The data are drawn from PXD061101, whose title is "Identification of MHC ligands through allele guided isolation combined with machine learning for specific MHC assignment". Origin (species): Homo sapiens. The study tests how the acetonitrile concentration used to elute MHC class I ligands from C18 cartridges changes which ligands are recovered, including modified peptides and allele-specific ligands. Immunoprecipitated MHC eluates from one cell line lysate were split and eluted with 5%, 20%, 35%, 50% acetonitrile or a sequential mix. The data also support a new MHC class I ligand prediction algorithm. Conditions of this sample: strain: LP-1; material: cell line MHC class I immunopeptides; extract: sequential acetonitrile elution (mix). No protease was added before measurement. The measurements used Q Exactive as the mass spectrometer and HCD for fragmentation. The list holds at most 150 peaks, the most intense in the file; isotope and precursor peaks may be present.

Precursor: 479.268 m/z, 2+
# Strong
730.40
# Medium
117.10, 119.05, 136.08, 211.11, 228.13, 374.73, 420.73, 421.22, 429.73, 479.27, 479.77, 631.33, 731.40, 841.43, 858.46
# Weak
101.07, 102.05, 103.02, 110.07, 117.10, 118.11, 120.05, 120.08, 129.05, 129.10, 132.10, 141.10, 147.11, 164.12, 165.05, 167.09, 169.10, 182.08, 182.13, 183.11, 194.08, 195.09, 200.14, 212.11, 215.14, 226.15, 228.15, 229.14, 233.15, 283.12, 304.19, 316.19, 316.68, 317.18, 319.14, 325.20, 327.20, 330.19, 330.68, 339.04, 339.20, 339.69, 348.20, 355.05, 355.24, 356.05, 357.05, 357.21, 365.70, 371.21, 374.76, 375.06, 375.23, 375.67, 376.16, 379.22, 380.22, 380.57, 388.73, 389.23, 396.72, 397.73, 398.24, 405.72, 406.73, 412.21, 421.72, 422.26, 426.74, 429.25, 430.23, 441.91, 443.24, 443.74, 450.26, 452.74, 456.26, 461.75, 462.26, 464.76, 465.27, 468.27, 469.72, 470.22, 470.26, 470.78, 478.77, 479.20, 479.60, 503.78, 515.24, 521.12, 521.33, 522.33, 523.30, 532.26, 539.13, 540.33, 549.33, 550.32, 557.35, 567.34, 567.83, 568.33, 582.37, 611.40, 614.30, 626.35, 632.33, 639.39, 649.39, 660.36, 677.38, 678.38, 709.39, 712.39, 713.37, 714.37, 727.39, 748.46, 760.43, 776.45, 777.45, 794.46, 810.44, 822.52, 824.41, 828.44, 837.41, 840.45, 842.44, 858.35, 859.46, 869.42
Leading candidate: VQVVRGHY (almost certain)
Mods: none | Molecular formula: C43H68N14O11 | Explained intensity: 62% | Bonds covered: 7 of 7 | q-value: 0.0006 | Observed mass: 956.521 Da
Ions assigned:
182.08  y1+
319.14  y2+
376.16  y3+
532.26  y4+
631.33  y5+
730.40  y6+
365.70  y6++
858.46  y7+
429.73  y7++
228.13  b2+
327.20  b3+
582.37  b5+
639.39  b6+
776.45  b7+
388.73  b7++
515.24  y4-NH3+
614.30  y5-NH3+
713.37  y6-NH3+
841.43  y7-NH3+
421.22  y7-NH3++
211.11  b2-NH3+
380.22  b7-NH3++
200.14  a2+
611.40  a6+
748.46  a7+
470.26  precursor-H2O++
479.27  precursor++
167.09  internal GH-CO
195.09  internal GH
355.24  internal VVR
450.26  internal VRGH
101.07  imm Q
110.07  imm H
136.08  imm Y
212.11  b2-NH3+ iso1
229.14  b2+ iso1
389.23  b7++ iso1
421.72  y7-NH3++ iso1
430.23  y7++ iso1
479.77  precursor++ iso1
632.33  y5+ iso1
714.37  y6-NH3+ iso1
731.40  y6+ iso1
777.45  b7+ iso1
842.44  y7-NH3+ iso1
859.46  y7+ iso1